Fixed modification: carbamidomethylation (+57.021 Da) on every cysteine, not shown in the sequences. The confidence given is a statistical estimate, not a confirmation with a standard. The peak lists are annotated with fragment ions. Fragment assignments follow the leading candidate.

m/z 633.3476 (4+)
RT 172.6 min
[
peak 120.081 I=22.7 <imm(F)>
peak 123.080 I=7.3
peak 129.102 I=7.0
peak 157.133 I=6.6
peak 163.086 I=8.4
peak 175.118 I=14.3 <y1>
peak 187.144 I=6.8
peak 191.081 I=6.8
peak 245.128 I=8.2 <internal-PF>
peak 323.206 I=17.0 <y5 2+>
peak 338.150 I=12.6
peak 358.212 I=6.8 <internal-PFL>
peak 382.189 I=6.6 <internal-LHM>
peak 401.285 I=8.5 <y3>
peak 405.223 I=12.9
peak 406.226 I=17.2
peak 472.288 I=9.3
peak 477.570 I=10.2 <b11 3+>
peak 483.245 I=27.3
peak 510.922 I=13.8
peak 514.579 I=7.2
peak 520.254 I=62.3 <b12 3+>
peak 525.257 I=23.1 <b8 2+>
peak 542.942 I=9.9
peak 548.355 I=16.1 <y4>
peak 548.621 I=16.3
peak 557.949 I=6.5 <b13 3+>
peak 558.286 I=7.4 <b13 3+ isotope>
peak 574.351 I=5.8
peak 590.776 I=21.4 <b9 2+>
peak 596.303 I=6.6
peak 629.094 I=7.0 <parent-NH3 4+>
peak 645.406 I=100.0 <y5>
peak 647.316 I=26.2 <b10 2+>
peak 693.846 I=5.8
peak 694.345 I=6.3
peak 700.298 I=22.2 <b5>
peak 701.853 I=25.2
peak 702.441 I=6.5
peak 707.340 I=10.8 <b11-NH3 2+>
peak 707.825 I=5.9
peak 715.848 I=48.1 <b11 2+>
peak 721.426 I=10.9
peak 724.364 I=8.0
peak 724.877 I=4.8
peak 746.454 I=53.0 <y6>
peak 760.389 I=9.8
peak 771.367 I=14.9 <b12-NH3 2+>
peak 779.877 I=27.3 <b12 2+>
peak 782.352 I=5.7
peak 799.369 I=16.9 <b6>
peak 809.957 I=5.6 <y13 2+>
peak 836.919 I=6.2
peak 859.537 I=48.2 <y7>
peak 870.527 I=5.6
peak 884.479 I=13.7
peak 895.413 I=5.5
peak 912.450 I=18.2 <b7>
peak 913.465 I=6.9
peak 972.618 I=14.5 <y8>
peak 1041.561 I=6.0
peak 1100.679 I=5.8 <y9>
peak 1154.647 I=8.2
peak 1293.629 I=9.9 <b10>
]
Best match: (+43.01)-EREQNVLHMLHQILTPFLLR - 99%
Mods: carbamylation on the N-terminus
Chemical formula: C113H184N34O30S
Calculated mass: 2529.3638 Da
Explained intensity: 67%
Cleavages seen: 14 of 19
From protein: Lymphoid-specific helicase (HELLS, Q9NRZ9)
Protein positions: 431-450

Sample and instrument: The sample was sourced from Homo sapiens. Conditions of this sample: run type: fraction series; strain: HEK293; material: cells; dose: 1 mg peptide; fraction: 04. Digestion enzyme: trypsin. The spectra were recorded with HCD fragmentation.